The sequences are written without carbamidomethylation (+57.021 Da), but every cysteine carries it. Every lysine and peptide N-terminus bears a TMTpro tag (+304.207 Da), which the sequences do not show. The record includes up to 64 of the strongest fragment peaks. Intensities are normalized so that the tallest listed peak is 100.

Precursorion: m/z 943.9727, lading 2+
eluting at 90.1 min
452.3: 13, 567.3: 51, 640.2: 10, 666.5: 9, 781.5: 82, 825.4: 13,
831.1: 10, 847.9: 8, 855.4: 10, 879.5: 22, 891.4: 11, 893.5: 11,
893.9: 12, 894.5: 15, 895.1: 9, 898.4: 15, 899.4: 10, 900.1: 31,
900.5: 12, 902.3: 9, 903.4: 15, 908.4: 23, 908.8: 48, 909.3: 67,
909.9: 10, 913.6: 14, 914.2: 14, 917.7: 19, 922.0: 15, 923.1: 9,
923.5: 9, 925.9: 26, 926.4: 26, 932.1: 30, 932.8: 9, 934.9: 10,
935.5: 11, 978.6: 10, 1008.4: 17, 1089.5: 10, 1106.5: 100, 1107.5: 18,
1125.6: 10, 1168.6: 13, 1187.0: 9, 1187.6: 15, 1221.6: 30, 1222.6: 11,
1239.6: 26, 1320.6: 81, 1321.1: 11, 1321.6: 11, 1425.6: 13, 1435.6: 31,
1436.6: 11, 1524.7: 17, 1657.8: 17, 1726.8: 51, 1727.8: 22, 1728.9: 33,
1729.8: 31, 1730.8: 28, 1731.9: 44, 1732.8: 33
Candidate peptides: {"FDVDQVCAWVTSR": "99%"}
Modified residues: only the fixed ones | Molecular formula: C77[13C]7H128N20[15N]2O25S | Precursor mass error: -0.5 ppm | Organism: Streptomyces formicae | Residues the ladder does not order: T11-R13
Explained peaks: [(879.5, "y7"), (1106.5, "y9"), (1221.6, "y10"), (1320.6, "y11"), (1435.6, "y12"), (452.3, "b1"), (567.3, "b2"), (666.5, "b3"), (781.5, "b4"), (909.3, "b5"), (1008.4, "b6"), (1168.6, "b7"), (1239.6, "b8"), (1425.6, "b9"), (1524.7, "b10"), (1089.5, "y9-NH3"), (891.4, "b5-H2O"), (934.9, "p-H2O²⁺"), (1107.5, "y9 13C"), (1436.6, "y12 13C")]

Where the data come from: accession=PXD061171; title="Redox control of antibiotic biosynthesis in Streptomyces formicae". Sample: Streptomyces formicae. The sample: material: whole-cell biomass; medium: SFM agar; time: 5 days growth. Digestion: trypsin. The instrument in this experiment was Orbitrap Eclipse; ions were fragmented by CID. MS2 resolution: low (0.5 m/z tolerance).